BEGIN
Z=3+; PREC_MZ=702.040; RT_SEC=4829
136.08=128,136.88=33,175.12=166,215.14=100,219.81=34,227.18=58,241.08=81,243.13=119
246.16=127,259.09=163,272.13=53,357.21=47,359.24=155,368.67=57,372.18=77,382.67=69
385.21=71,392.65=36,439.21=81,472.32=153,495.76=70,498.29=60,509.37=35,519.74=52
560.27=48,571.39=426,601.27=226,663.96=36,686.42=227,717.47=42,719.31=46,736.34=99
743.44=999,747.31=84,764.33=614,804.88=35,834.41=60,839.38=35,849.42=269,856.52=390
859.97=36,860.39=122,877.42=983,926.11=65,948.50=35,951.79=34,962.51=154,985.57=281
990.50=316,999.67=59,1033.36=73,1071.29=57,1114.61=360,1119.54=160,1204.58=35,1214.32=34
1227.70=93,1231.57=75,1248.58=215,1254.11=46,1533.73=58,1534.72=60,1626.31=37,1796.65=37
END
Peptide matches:
1. [Carbamyl]-RQESGYLIEEIGDVLLAR | 0.99
Chemical formula: C91H150N26O31
From protein: Rho guanine nucleotide exchange factor 1 (ARHGEF1, Q92888)
Ion assignments: imm. Y at 136.08, y1 at 175.12, int IE-CO at 215.14, int LI at 227.18, int EE-H2O at 241.08, int IE at 243.13, y2 at 246.16, int EE at 259.09, int GDV at 272.13, y3 at 359.24, int IEE at 372.18, b6(2+) at 382.67, int IGDV at 385.21, b7(2+) at 439.21, y4 at 472.32, b8(2+) at 495.76, b9(2+) at 560.27, y5 at 571.39, b5 at 601.27, y6 at 686.42, a6 at 736.34, y7 at 743.44, b6-NH3 at 747.31, b6 at 764.33, a7 at 849.42, y8 at 856.52, b7-NH3 at 860.39, b7 at 877.42, a8 at 962.51, y9 at 985.57, b8 at 990.50, y10 at 1114.61, b9 at 1119.54, y11 at 1227.70, b10-NH3 at 1231.57, b10 at 1248.58, b13 at 1533.73, b13 iso1 at 1534.72

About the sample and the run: The origin of the sample is Homo sapiens. The peptides come from proteins digested with trypsin. Ions fragmented via HCD.